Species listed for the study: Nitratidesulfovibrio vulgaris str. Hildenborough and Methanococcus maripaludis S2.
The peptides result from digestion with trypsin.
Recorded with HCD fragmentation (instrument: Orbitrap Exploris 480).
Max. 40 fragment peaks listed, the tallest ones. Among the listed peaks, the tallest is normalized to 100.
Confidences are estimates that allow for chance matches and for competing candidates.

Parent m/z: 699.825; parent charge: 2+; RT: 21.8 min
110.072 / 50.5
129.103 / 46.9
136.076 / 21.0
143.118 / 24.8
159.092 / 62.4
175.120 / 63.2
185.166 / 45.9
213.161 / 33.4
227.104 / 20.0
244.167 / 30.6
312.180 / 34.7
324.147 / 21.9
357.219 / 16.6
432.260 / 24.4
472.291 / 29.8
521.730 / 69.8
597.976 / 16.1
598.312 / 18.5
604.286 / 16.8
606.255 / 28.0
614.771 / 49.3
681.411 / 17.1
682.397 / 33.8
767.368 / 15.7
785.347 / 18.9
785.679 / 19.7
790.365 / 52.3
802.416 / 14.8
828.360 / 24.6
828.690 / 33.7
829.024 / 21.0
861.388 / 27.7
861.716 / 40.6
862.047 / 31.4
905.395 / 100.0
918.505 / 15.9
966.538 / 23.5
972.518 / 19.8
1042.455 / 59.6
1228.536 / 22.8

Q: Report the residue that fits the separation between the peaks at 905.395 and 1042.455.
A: The spacing of 137.060 matches histidine (H), whose residue mass is 137.059.

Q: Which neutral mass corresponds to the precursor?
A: 1397.635 Da [(m/z − 1.00728) × 2].

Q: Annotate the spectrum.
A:
- 905.395: y6
- 521.730: y7(2+)
- 175.120: y1
- 159.092: W immonium
- 1042.455: y7
- 790.365: y5
- 110.072: H immonium
- 614.771: y8(2+)
- 312.180: y2
- 606.255: y8-NH3(2+)
- 143.118: a2
- 1228.536: y8
- 324.147: internal WH
- 136.076: Y immonium
- 604.286: y4

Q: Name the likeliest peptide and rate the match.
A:
1) AVWHDWYEHR - near certain, 99%

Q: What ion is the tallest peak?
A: Peak at m/z 905.395, assigned y6: the last 6 residues (DWYEHR), charge 1+.

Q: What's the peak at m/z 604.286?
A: m/z 604.286 is labelled y4, which refers to the last 4 residues (YEHR), charge 1+.